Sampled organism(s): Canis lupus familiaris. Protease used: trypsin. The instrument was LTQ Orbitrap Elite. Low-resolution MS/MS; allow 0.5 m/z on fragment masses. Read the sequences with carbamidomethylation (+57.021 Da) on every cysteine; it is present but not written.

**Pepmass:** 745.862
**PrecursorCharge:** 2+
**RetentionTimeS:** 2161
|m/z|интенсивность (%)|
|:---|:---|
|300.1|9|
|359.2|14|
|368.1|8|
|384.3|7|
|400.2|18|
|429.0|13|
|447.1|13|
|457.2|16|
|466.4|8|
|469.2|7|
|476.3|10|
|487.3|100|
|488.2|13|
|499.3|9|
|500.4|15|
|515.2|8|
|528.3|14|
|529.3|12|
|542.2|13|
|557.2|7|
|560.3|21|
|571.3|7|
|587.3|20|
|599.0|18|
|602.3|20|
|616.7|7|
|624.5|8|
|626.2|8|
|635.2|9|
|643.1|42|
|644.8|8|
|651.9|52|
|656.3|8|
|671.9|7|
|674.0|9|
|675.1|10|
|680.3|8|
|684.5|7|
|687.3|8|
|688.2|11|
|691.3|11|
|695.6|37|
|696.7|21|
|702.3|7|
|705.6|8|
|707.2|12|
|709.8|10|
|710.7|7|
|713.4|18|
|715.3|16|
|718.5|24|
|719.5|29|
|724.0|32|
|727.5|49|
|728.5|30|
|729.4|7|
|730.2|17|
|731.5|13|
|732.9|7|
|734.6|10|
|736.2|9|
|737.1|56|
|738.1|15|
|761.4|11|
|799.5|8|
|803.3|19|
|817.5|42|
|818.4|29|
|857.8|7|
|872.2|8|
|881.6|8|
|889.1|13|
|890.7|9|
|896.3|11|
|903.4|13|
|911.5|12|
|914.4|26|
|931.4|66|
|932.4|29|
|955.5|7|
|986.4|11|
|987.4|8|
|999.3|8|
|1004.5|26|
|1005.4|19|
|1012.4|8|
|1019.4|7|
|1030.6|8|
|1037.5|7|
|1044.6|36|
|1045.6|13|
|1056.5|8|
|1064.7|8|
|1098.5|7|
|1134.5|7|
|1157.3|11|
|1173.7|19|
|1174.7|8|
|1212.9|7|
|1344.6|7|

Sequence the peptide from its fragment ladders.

With a charge of 2+, the precursor at m/z 745.862 amounts to 1489.709 Da as a neutral molecule.

y ladder from the C-terminus, baseline water + proton = 19.018:
y? 400.2: +381.2 = unidentified residues
y? 487.3: +87.1 = S
y? 602.3: +115.0 = D
y? 817.5: +215.2 = possibly K/Q + S, or N + T (order not shown)
y? 931.4: +113.9 = N
y? 1044.6: +113.2 = L/I
y? 1173.7: +129.1 = E
From the last y ion to the whole peptide (MH+): 317.0 = possibly M + W (order not shown)

For the b series, read from the N-terminus and start from a proton (1.007):
b? 447.1: +446.1 = unidentified residues
b? 560.3: +113.2 = L/I
b? 761.4: +201.1 = possibly N + S (order not shown)
b? 1004.5: +243.1 = possibly D + K/Q, or E + N, or G + W, or R + S (order not shown)
b? 1344.6: +340.1 = unidentified residues
From the end of the b ladder to the whole peptide (MH+, less water): 128.1 = K/Q

Across the two ladders, b 761.4 to the complement of y 817.5: 87.2 = S
Across the two ladders, b 761.4 to the complement of y 602.3: 128.0 = K/Q
Across the two ladders, b 1344.6 to the complement of y 400.2: 253.1 = possibly P + R (order not shown)

What the steps support is {317.0}ELNS(K/Q)DS{253.1}(K/Q); they leave the rest open. Leu and Ile weigh the same, so both are written L.

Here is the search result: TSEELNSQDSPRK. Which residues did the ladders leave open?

Gap 317.0 -> TSE (317.122)
Gap 253.1 -> PR (253.154)
Its calculated mass is 1489.701 Da, and the precursor gives 1489.709.

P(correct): 0.99
What each peak is: b3-H2O 300.1; y3 400.2; b4 447.1; y8 2+ 466.4; y4-H2O 469.2; y4 487.3; y4 iso1 488.2; b5-H2O 542.2; b5 560.3; y10 2+ 587.3; y5 602.3; y11-H2O 2+ 643.1; y11 2+ 651.9; b6-H2O 656.3; y12 2+ 695.6; y6-NH3 713.4; p-H2O 2+ 737.1; b7 761.4; y7-H2O 799.5; y7 817.5; y8-NH3 914.4; y8 931.4; y8 iso1 932.4; b9-H2O 986.4; b9 1004.5; b9 iso1 1005.4; y9 1044.6; y9 iso1 1045.6; y10 1173.7; y10 iso1 1174.7; b12 1344.6